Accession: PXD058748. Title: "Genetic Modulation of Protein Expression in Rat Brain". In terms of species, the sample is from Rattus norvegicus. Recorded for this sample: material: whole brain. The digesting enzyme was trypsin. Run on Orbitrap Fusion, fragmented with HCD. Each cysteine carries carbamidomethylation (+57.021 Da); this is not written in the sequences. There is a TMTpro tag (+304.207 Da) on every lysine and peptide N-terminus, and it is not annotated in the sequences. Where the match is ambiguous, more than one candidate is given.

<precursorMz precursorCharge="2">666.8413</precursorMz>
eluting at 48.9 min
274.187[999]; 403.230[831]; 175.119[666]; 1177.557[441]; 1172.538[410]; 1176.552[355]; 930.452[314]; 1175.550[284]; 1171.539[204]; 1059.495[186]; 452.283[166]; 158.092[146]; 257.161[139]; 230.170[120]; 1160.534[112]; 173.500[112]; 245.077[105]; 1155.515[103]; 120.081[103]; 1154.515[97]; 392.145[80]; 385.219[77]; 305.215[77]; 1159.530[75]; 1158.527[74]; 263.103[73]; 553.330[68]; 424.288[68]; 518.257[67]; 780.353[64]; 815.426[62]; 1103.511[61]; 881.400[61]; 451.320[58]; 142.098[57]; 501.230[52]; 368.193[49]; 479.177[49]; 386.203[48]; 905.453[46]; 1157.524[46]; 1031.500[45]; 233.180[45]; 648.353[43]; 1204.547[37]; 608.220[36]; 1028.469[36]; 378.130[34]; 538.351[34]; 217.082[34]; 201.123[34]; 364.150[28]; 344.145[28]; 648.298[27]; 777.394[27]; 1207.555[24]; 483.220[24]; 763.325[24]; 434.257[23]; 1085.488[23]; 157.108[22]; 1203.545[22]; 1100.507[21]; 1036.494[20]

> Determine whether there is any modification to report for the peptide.
No reportable modification.

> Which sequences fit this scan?
FTDFDEVR - 99%

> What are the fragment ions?
y1	175.119
y2	274.187
y3	403.230
y4	518.257
y6	780.353
y7	881.400
b1	452.283
b2	553.330
b4	815.426
b5	930.452
b6	1059.495
y1-H2O	157.108
y1-NH3	158.092
y2-NH3	257.161
y3-H2O	385.219
y3-NH3	386.203
y4-NH3	501.230
y5-NH3	648.298
y6-NH3	763.325
a1	424.288
a6	1031.500
TD internal	217.082
DE internal	245.077
DF internal	263.103
DEV internal	344.145
TDF internal	364.150
DFD internal	378.130
FDE internal	392.145
TDFD internal	479.177
imm. F	120.081
whole tag	305.215
Likely also present: EVDEQMLSVQSK (3+, m/z 667.70): y1 451.320, y2 538.351, b3 648.353, b4 777.394, b5 905.453, b6 1036.494